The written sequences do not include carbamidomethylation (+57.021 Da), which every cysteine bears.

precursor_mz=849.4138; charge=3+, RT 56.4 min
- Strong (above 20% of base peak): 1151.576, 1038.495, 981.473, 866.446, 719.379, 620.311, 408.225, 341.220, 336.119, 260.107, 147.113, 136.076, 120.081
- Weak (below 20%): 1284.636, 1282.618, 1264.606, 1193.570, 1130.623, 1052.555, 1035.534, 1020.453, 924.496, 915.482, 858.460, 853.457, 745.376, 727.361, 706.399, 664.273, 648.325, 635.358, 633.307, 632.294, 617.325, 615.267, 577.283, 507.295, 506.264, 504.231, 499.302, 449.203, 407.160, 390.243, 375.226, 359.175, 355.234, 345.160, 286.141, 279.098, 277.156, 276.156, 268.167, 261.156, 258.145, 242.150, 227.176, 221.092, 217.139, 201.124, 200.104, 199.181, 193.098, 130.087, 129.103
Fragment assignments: y1 147.113, y2 261.156, y3 408.225, y4 507.295, y5 635.358, y6 706.399, y7 853.457, y8 924.496, y9 1052.555, y11 1284.636, b2 260.107, b3 359.175, b5 577.283, b6 648.325, b9 1020.453, y1-H2O 129.103, y1-NH3 130.087, y9-NH3 1035.534, imm F 120.081
Match: VCVFAAQEDLETMQAFAQVFNK
Match confidence: 99%
Modifications: only the fixed ones; Elemental formula: C113H172N28O35S2; Calculated mass: 2545.1981 Da; Precursor mass error: +8.4 ppm; Share of listed intensity explained: 27%; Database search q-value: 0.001; Protein: eIF5-mimic protein 2 (BZW1, Q7L1Q6); Protein's organism: Homo sapiens; Specificity: one end was not made by the enzyme; Order not shown by the fragments: V1-C2, F4-A5, Q7-D9, L10-E11, T12-M13

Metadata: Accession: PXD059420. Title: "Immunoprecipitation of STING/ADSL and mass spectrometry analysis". Derived from Homo sapiens. The sample: strain: BT-549; material: cells; genotype: Flag-STING expression; treatment: anti-Flag immunoprecipitation. Digest: trypsin. Spectra were recorded on LTQ Orbitrap Elite using HCD fragmentation.